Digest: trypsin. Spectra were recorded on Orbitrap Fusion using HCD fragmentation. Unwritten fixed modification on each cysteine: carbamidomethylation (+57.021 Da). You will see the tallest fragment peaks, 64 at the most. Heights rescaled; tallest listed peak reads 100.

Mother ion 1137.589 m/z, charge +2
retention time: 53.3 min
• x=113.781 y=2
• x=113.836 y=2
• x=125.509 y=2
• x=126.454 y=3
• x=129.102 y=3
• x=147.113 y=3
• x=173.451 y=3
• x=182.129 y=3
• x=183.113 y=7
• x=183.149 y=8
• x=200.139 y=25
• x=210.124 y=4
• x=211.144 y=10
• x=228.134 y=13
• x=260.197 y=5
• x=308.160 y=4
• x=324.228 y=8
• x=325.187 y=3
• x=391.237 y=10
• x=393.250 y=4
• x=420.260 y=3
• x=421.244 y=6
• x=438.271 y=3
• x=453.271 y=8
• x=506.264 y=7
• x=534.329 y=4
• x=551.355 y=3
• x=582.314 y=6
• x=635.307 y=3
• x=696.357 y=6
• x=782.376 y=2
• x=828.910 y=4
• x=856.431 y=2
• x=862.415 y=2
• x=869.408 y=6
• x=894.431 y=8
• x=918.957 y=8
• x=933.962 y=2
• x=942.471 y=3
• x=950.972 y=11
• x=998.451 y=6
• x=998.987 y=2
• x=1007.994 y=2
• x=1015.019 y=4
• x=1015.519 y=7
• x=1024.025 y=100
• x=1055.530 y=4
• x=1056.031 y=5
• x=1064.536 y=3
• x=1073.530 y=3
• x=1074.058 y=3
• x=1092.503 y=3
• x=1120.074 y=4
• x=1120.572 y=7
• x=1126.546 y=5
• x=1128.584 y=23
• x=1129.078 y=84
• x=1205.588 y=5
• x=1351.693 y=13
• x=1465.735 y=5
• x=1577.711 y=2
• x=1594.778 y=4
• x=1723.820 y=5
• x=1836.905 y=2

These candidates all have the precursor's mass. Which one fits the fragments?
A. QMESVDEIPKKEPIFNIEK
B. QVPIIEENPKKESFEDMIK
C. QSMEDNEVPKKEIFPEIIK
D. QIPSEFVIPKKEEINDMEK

It is B, QVPIIEENPKKESFEDMIK.

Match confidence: 99%
Marked peaks:
mz,ion
129.10,y(1)-H2O
147.11,y(1)
183.15,internal-PI-CO
200.14,a(2)
210.12,b(2)-H2O
211.14,internal-PI
228.13,b(2)
260.20,y(2)
308.16,b(3)-NH3
324.23,internal-PII
325.19,b(3)
391.24,y(3)
420.26,b(4)-H2O
421.24,b(4)-NH3
438.27,b(4)
453.27,internal-PIIE
506.26,y(4)
534.33,b(5)-NH3
551.36,b(5)
582.31,internal-PIIEE
635.31,y(5)
696.36,internal-PIIEEN
782.38,y(6)
862.42,y(14)²⁺
869.41,y(7)
918.96,y(15)²⁺
933.96,b(16)-NH3²⁺
942.47,b(16)²⁺
998.45,y(8)
998.99,b(17)-H2O²⁺
1007.99,b(17)²⁺
1015.02,y(17)-H2O²⁺
1015.52,y(17)-NH3²⁺
1024.03,y(17)²⁺
1055.53,b(18)-H2O²⁺
1056.03,b(18)-NH3²⁺
1064.54,b(18)²⁺
1126.55,y(9)
1128.58,p-H2O²⁺
1129.08,p-NH3²⁺
1351.69,y(11)
1465.74,y(12)
1594.78,y(13)
1723.82,y(14)
1836.91,y(15)